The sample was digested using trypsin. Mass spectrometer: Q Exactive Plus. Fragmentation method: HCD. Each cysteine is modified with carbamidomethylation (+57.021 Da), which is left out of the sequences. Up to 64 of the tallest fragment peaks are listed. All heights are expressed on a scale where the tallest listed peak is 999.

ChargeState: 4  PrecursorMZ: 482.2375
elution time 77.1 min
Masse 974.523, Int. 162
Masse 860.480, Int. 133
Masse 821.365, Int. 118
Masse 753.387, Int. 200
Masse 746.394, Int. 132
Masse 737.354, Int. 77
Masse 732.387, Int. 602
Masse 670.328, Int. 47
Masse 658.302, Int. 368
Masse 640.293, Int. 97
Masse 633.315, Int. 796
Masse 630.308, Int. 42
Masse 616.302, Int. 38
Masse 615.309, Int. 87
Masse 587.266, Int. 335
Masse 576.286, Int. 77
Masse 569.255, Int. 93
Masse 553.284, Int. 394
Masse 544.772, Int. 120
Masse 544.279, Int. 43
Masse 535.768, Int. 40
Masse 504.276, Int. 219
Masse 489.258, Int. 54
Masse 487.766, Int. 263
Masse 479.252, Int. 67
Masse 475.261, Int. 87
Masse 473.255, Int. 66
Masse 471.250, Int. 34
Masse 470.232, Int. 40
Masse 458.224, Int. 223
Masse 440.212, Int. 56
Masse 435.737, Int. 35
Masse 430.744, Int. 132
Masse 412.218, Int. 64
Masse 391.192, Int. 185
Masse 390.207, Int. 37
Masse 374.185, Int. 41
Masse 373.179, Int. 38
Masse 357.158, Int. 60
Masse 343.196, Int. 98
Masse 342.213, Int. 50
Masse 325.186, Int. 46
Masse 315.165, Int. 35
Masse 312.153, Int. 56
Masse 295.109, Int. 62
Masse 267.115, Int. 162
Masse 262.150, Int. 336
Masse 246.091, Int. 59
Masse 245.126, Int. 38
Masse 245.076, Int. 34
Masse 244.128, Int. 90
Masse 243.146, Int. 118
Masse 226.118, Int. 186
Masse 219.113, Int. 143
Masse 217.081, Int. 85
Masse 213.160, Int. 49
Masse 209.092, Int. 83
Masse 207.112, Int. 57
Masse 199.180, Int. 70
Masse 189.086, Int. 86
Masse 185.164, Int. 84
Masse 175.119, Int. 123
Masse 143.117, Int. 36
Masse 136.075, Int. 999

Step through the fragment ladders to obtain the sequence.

For the precursor at m/z 482.2375 in charge state 4+, the neutral mass is 1924.921 Da.

y series, read from the C-terminus, beginning at water plus a proton (19.018):
y1 175.119: +156.101 = R
y2 262.150: +87.031 = S
y3 391.192: +129.042 = E
y4 504.276: +113.084 = L/I
y5 633.315: +129.039 = E
y6 732.387: +99.072 = V
y7 860.480: +128.093 = K
y8 974.523: +114.043 = N
The gap from the last y ion to the whole peptide (MH+) is 951.41, which corresponds to a gap that this step does not resolve

From the N-terminus, the b series, with one proton (1.007) as its origin:
b2 244.128: +243.121 = a gap that fits D + K, or G + W, or R + S (order open)
b3 343.196: +99.068 = V
b4 458.224: +115.028 = D
b5 587.266: +129.042 = E
b6 658.302: +71.036 = A
b7 821.365: +163.063 = Y

The complement of y 974.523 lies 131.05 from b 821.365: M

From these steps alone: {243.121}VDEAYMNKVELESR. I and L are not distinguished.

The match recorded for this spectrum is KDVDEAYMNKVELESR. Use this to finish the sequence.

243.121 Da is KD, whose residues add up to 243.122.
The peptide's calculated mass is 1924.920 Da.

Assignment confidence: 99%
Assignments: [(136.075, "imm. Y"), (633.315, "y5"), (732.387, "y6"), (553.284, "y9++"), (658.302, "b6"), (262.150, "y2"), (587.266, "b5"), (487.766, "y8++"), (458.224, "b4"), (504.276, "y4"), (226.118, "b2-H2O"), (391.192, "y3"), (267.115, "int. YM-CO"), (974.523, "y8"), (860.480, "y7"), (430.744, "y7++"), (175.119, "y1"), (544.772, "y9-NH3++"), (821.365, "b7"), (243.146, "int. NK"), (343.196, "b3"), (640.293, "b6-H2O"), (569.255, "b5-H2O"), (244.128, "b2"), (615.309, "y5-H2O"), (189.086, "int. ES-CO"), (217.081, "int. ES"), (479.252, "y8-NH3++"), (473.255, "int. MNKV"), (295.109, "int. YM"), (246.091, "int. MN"), (440.212, "b4-H2O"), (342.213, "int. NKV"), (325.186, "b3-H2O"), (544.279, "y9-H2O++"), (630.308, "a6"), (374.185, "int. MNK"), (373.179, "y3-H2O"), (245.126, "y2-NH3"), (245.076, "int. DE")]